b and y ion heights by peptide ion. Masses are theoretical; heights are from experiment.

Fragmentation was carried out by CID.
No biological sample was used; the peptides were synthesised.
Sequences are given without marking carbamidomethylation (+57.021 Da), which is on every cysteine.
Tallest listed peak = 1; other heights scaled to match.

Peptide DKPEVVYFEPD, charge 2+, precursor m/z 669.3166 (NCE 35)
<pre>
m/z 231.098 | int 0.410 | assignment y2
m/z 244.129 | int 0.020 | assignment b2
m/z 285.150 | int 0.010 | assignment b5^2
m/z 360.140 | int 0.060 | assignment y3
m/z 470.225 | int 0.030 | assignment b4
m/z 489.750 | int 0.020 | assignment b8^2
m/z 507.209 | int 0.050 | assignment y4
m/z 554.271 | int 0.040 | assignment b9^2
m/z 569.293 | int 0.190 | assignment b5
m/z 602.798 | int 0.040 | assignment b10^2
m/z 611.803 | int 0.030 | assignment y10^2
m/z 769.340 | int 0.200 | assignment y6
m/z 831.425 | int 0.150 | assignment b7
m/z 868.409 | int 0.030 | assignment y7
m/z 978.493 | int 0.190 | assignment b8
m/z 1094.504 | int 0.160 | assignment y9
m/z 1107.536 | int 1.000 | assignment b9
</pre>

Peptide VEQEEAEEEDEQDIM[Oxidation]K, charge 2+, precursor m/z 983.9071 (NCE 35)
<pre>
m/z 294.148 | int 0.120 | assignment y2
m/z 357.177 | int 0.110 | assignment b3
m/z 407.232 | int 0.150 | assignment y3
m/z 486.219 | int 0.180 | assignment b4
m/z 512.219 | int 0.030 | assignment y8^2
m/z 522.259 | int 0.610 | assignment y4
m/z 576.740 | int 0.010 | assignment y9^2
m/z 615.262 | int 0.270 | assignment b5
m/z 641.261 | int 0.050 | assignment y10^2
m/z 650.318 | int 0.330 | assignment y5
m/z 686.299 | int 0.350 | assignment b6
m/z 741.301 | int 0.090 | assignment y12^2
m/z 779.360 | int 0.450 | assignment y6
m/z 805.822 | int 0.050 | assignment y13^2
m/z 815.342 | int 0.620 | assignment b7
m/z 869.852 | int 0.850 | assignment y14^2
m/z 894.387 | int 0.900 | assignment y7
m/z 934.373 | int 0.110 | assignment y15^2
m/z 944.384 | int 0.750 | assignment b8
m/z 1023.430 | int 0.770 | assignment y8
m/z 1073.427 | int 0.520 | assignment b9
m/z 1152.473 | int 1.000 | assignment y9
m/z 1188.454 | int 0.310 | assignment b10
m/z 1281.515 | int 0.800 | assignment y10
m/z 1317.496 | int 0.380 | assignment b11
m/z 1352.552 | int 0.760 | assignment y11
m/z 1445.555 | int 0.470 | assignment b12
m/z 1481.595 | int 0.290 | assignment y12
m/z 1560.582 | int 0.230 | assignment b13
m/z 1610.637 | int 0.160 | assignment y13
m/z 1673.666 | int 0.300 | assignment b14
m/z 1738.696 | int 0.020 | assignment y14
m/z 1820.701 | int 0.180 | assignment b15
</pre>

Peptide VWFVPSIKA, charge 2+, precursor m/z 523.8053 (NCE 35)
<pre>
m/z 218.150 | int 0.020 | assignment y2
m/z 258.163 | int 0.140 | assignment y5^2
m/z 286.155 | int 0.470 | assignment b2
m/z 433.223 | int 0.200 | assignment b3
m/z 474.271 | int 0.070 | assignment y8^2
m/z 479.281 | int 0.030 | assignment b8^2
m/z 515.319 | int 0.260 | assignment y5
m/z 532.292 | int 0.050 | assignment b4
m/z 614.387 | int 0.140 | assignment y6
m/z 761.456 | int 1.000 | assignment y7
m/z 829.461 | int 0.050 | assignment b7
m/z 947.535 | int 0.010 | assignment y8
</pre>

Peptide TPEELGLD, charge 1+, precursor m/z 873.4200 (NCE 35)
<pre>
m/z 328.150 | int 0.049 | assignment b3
m/z 417.234 | int 0.025 | assignment y4
m/z 457.193 | int 0.222 | assignment b4
m/z 546.277 | int 0.049 | assignment y5
m/z 570.277 | int 0.531 | assignment b5
m/z 627.298 | int 0.296 | assignment b6
m/z 675.320 | int 0.049 | assignment y6
m/z 740.383 | int 1.000 | assignment b7
m/z 772.372 | int 0.049 | assignment y7
</pre>

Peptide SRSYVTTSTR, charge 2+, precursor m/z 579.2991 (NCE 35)
<pre>
m/z 175.119 | int 0.131 | assignment y1
m/z 244.140 | int 0.202 | assignment b2
m/z 276.167 | int 0.048 | assignment y2
m/z 297.156 | int 0.048 | assignment b5^2
m/z 331.172 | int 0.071 | assignment b3
m/z 347.680 | int 0.012 | assignment b6^2
m/z 363.199 | int 0.095 | assignment y3
m/z 414.217 | int 0.048 | assignment y7^2
m/z 441.719 | int 0.012 | assignment b8^2
m/z 464.246 | int 0.214 | assignment y4
m/z 494.236 | int 0.107 | assignment b4
m/z 535.783 | int 0.107 | assignment y9^2
m/z 565.294 | int 0.917 | assignment y5
m/z 593.304 | int 0.262 | assignment b5
m/z 664.362 | int 0.488 | assignment y6
m/z 694.352 | int 0.179 | assignment b6
m/z 795.400 | int 0.202 | assignment b7
m/z 827.426 | int 0.369 | assignment y7
m/z 882.432 | int 0.167 | assignment b8
m/z 914.458 | int 1.000 | assignment y8
m/z 983.479 | int 0.214 | assignment b9
</pre>

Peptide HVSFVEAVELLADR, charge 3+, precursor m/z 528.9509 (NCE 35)
<pre>
m/z 175.119 | int 0.050 | assignment y1
m/z 290.146 | int 0.280 | assignment y2
m/z 294.179 | int 0.020 | assignment y5^2
m/z 350.177 | int 0.030 | assignment b6^2
m/z 358.701 | int 0.040 | assignment y6^2
m/z 361.183 | int 0.780 | assignment y3
m/z 385.695 | int 0.150 | assignment b7^2
m/z 408.235 | int 0.050 | assignment y7^2
m/z 435.229 | int 0.340 | assignment b8^2
m/z 443.753 | int 0.030 | assignment y8^2
m/z 471.235 | int 0.030 | assignment b4
m/z 474.267 | int 0.490 | assignment y4
m/z 499.751 | int 0.490 | assignment b9^2
m/z 508.275 | int 0.030 | assignment y9^2
m/z 556.293 | int 0.580 | assignment b10^2
m/z 570.303 | int 0.020 | assignment b5
m/z 587.351 | int 0.240 | assignment y5
m/z 612.835 | int 1.000 | assignment b11^2
m/z 648.353 | int 0.380 | assignment b12^2
m/z 699.346 | int 0.070 | assignment b6
m/z 705.867 | int 0.060 | assignment b13^2
m/z 716.394 | int 0.240 | assignment y6
m/z 770.383 | int 0.160 | assignment b7
m/z 815.462 | int 0.030 | assignment y7
m/z 869.452 | int 0.060 | assignment b8
m/z 998.494 | int 0.140 | assignment b9
m/z 1111.578 | int 0.050 | assignment b10
</pre>

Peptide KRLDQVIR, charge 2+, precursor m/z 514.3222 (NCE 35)
<pre>
m/z 175.119 | int 0.979 | assignment y1
m/z 285.203 | int 0.011 | assignment b2
m/z 288.203 | int 0.202 | assignment y2
m/z 315.682 | int 0.021 | assignment y5^2
m/z 370.724 | int 0.213 | assignment b6^2
m/z 372.224 | int 0.351 | assignment y6^2
m/z 387.271 | int 0.021 | assignment y3
m/z 398.287 | int 0.053 | assignment b3
m/z 427.266 | int 0.106 | assignment b7^2
m/z 450.275 | int 0.085 | assignment y7^2
m/z 630.357 | int 0.032 | assignment y5
m/z 641.373 | int 0.032 | assignment b5
m/z 740.441 | int 0.798 | assignment b6
m/z 743.441 | int 0.074 | assignment y6
m/z 853.525 | int 1.000 | assignment b7
</pre>

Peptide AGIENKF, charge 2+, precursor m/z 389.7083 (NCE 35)
<pre>
m/z 129.066 | int 0.090 | assignment b2
m/z 166.086 | int 0.370 | assignment y1
m/z 242.150 | int 0.230 | assignment b3
m/z 294.181 | int 0.060 | assignment y2
m/z 307.169 | int 0.060 | assignment b6^2
m/z 325.679 | int 1.000 | assignment y5^2
m/z 354.190 | int 0.100 | assignment y6^2
m/z 371.193 | int 0.280 | assignment b4
m/z 408.224 | int 0.330 | assignment y3
m/z 485.235 | int 0.060 | assignment b5
m/z 537.267 | int 0.900 | assignment y4
m/z 613.330 | int 0.330 | assignment b6
m/z 650.351 | int 0.220 | assignment y5
m/z 707.372 | int 0.180 | assignment y6
</pre>